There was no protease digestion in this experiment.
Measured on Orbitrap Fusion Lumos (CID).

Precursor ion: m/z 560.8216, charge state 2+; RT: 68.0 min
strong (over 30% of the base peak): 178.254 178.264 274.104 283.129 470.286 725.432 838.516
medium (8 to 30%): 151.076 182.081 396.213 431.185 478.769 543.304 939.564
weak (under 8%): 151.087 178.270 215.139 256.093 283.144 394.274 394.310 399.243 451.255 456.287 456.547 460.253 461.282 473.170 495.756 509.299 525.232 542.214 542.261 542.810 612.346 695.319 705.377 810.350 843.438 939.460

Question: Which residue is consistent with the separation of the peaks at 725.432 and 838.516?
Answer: Observed difference: 113.084. Matching residue: leucine or isoleucine (L/I). Residue mass: 113.084.

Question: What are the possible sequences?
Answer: NRLDLLITY, 0.99

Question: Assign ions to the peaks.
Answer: 838.516 -> b7, 283.129 -> y2, 470.286 -> b8++, 725.432 -> b6, 939.564 -> b8, 396.213 -> y3, 182.081 -> y1, 612.346 -> b5, 509.299 -> y4, 215.139 -> internal-IT, 461.282 -> b8-H2O++

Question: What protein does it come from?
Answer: Caspase-8 (CASP8, Q14790), residues 70 to 78.

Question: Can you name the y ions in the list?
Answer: y1, y2, y3 and y4.

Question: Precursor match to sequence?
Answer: Calculated m/z: 560.8217; error: -0.1 ppm.

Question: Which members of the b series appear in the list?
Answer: b5, b6, b7 and b8.